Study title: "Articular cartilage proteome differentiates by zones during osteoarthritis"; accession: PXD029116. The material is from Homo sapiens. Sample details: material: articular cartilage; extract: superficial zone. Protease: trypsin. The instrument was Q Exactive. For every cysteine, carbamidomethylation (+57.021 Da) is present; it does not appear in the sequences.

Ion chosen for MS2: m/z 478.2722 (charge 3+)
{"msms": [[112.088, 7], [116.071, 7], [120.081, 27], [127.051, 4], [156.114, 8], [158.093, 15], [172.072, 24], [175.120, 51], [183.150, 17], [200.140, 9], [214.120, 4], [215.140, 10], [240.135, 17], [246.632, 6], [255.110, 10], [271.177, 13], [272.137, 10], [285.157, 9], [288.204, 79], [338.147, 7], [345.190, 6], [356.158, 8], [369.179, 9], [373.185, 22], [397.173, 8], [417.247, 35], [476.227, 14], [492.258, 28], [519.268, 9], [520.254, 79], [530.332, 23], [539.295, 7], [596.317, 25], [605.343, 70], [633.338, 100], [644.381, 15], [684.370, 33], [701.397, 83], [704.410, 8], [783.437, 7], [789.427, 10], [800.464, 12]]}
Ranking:
- DRTFLVGNLEIR (confidence 99%)
Molecular formula: C63H105N19O19
Monoisotopic mass: 1431.7834 Da
Mass error: +7.9 ppm
Source protein: Cartilage intermediate layer protein 1 (CILP, O75339)
Residues: 726-737
Protein's organism: Homo sapiens
Residues whose order the peaks leave open: D1-R2
Fragment assignments:
- 175.120: y1+
- 288.204: y2+
- 417.247: y3+
- 530.332: y4+
- 644.381: y5+
- 701.397: y6+
- 800.464: y7+
- 272.137: b2+
- 373.185: b3+
- 520.254: b4+
- 633.338: b5+
- 789.427: b7+
- 158.093: y1-NH3+
- 271.177: y2-NH3+
- 684.370: y6-NH3+
- 783.437: y7-NH3+
- 255.110: b2-NH3+
- 356.158: b3-NH3+
- 345.190: a3+
- 492.258: a4+
- 605.343: a5+
- 172.072: internal GN
- 285.157: internal GNL
- 112.088: Imm-R-NH3
- 120.081: Imm-F